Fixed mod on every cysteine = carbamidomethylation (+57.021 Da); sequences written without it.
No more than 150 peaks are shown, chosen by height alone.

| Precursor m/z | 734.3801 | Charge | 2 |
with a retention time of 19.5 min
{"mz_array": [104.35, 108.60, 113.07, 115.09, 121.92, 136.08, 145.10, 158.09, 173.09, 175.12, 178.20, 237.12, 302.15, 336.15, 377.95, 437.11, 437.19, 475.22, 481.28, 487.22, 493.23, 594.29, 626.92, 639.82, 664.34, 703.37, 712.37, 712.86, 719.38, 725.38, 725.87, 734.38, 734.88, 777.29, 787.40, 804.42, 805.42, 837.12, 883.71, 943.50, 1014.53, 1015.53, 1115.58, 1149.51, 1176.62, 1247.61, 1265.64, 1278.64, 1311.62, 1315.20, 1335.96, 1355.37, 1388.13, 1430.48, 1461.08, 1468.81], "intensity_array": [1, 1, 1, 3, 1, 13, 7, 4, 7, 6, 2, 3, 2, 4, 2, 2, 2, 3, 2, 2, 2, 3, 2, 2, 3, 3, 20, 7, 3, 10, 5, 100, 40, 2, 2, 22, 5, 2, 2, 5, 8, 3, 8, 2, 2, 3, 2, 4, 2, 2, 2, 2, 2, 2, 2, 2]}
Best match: TAYTARPITSSSGR
P(correct): 99%
Mods: none | Chemical formula: C61H102N20O22 | Calculated mass: 1466.7478 Da | Share of listed intensity explained: 74% | Cleavages seen: 6 of 13
Assignments: 136.08: imm Y; 145.10: a2; 158.09: y1-NH3; 173.09: b2; 175.12: y1; 302.15: y3-NH3; 336.15: b3; 475.22: y5-H2O; 493.23: y5; 594.29: y6; 639.82: y12-NH3++; 664.34: b6; 725.38: p-H2O++; 734.38: p++; 734.88: p++ 13C; 787.40: y8-NH3; 804.42: y8; 805.42: y8 13C; 943.50: y9-NH3; 1014.53: y10-NH3; 1015.53: y10-NH3 13C; 1115.58: y11-NH3; 1278.64: y12-NH3

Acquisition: Sample details: run type: standard. Fragmentation was carried out by HCD. The sample consists of synthetic peptides.